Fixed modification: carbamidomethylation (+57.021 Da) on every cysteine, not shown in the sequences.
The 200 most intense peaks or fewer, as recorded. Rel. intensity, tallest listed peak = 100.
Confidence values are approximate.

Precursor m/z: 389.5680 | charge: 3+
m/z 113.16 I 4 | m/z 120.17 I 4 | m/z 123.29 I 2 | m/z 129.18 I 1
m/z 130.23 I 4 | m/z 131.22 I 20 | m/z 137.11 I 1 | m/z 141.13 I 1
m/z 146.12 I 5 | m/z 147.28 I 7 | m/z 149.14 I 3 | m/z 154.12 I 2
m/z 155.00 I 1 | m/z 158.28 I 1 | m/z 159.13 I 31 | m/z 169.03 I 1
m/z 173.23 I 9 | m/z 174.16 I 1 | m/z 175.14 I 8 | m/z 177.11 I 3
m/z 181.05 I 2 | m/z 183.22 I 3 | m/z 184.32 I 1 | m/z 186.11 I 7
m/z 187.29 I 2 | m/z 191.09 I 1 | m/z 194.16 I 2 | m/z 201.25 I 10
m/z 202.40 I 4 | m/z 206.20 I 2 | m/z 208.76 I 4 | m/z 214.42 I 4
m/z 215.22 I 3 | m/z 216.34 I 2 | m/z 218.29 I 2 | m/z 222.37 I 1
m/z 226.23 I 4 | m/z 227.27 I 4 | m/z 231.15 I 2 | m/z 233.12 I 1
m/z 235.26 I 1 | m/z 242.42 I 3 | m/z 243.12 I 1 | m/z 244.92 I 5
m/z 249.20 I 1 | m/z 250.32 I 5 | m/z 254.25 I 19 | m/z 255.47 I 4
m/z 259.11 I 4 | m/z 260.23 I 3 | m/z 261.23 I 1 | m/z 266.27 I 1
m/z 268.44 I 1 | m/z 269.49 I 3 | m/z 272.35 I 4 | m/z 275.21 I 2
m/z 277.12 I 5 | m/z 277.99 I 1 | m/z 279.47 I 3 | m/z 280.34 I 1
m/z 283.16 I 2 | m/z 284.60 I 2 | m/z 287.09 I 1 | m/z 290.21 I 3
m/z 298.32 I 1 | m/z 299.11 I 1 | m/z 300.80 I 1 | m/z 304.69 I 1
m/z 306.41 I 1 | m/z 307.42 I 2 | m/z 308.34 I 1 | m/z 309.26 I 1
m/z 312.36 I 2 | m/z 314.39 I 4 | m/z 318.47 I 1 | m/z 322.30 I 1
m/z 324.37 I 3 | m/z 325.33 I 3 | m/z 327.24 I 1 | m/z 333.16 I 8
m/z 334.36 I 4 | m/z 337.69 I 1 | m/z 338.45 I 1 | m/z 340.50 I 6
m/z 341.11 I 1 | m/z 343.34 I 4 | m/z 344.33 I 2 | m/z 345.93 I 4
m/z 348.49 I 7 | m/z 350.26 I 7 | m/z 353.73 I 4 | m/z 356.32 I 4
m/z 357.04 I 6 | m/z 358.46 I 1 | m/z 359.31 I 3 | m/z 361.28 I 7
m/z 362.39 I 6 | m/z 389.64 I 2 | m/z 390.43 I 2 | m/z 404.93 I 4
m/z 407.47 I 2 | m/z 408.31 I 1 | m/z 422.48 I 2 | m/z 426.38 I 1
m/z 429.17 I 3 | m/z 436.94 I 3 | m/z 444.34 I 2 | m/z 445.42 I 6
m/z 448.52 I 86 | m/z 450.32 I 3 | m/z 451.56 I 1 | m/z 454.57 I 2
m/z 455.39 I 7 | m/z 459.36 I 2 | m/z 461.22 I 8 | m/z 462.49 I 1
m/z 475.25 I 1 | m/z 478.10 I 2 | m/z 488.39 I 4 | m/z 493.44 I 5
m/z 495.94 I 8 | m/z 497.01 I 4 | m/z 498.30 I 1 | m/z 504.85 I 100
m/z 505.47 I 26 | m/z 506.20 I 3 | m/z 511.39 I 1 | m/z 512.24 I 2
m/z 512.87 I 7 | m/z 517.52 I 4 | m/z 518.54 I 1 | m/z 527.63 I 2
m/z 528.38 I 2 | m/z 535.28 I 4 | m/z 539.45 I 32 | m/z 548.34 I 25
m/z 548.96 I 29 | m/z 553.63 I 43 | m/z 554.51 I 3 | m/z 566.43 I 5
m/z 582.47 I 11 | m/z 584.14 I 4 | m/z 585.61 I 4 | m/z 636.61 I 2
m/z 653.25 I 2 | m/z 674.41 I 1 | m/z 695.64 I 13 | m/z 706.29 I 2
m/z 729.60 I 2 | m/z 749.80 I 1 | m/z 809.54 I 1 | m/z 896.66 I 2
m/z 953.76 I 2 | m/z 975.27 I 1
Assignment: ASISLLANHLK
Certainty: secure, 99%
Mods: none; Molecular formula: C52H91N15O15; Calculated mass: 1165.6819 Da; Bonds covered: 7 of 10; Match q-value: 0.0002
Annotated peaks:
131.22  a2
147.28  y1
159.13  b2
254.25  b3-H2O
272.35  b3
359.31  b4
448.52  y8^2
495.94  y9-H2O^2
504.85  y9^2
539.45  y10-H2O^2
548.34  y10^2
582.47  y5
585.61  b6
695.64  y6

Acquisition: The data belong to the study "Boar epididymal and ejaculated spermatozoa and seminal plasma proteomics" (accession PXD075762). This one is from Sus scrofa domesticus. The study characterises the proteomes of boar epididymal spermatozoa, ejaculated spermatozoa and seminal plasma to identify seminal plasma proteins bound to ejaculated sperm. Pooled samples from several boars were separated by SDS-PAGE into 20 gel bands each, and each band was analysed by nanoLC-MS/MS, in technical triplicate for the sperm samples. SDS protein extraction, SDS-PAGE (4-20%) cut into 20 bands, in-gel digestion, C18 zip-tip cleanup; nanoLC (PepMap C18 50 cm, 90 min gradient) on LTQ Orbitrap Velos, positive DDA top-20 CID. Sample conditions: strain: Pietrain; material: epididymal spermatozoa; health: mature fertile; fraction: gel band 15; extract: SDS extraction, SDS-PAGE in-gel tryptic digest. The protease used was trypsin. MS instrument: LTQ Orbitrap Velos | fragmentation: CID. MS2 resolution: low (0.5 m/z tolerance).